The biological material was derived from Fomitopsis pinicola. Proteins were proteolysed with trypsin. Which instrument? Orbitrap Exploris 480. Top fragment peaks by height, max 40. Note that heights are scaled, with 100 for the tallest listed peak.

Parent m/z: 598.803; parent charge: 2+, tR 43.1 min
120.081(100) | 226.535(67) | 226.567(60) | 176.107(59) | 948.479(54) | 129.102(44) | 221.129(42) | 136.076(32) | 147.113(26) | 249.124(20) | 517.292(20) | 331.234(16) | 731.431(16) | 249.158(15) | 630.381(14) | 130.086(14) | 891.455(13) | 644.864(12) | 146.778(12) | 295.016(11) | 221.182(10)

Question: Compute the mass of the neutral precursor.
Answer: The expression (m/z − 1.00728) × 2 evaluates to 1195.591 Da.

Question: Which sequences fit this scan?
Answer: FTGC[+57.0215]TLGEAIK (prob. 0.99)

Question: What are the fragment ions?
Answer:
120.081 imm. F
129.102 y1-H2O
130.086 y1-NH3
147.113 y1
221.129 a2
249.124 b2
331.234 y3
517.292 y5
630.381 y6
731.431 y7
891.455 y8
948.479 y9

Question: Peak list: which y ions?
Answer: y1, y3, y5, y6, y7, y8 and y9.

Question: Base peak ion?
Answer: The m/z 120.081 peak is imm. F, meaning the immonium ion of phenylalanine.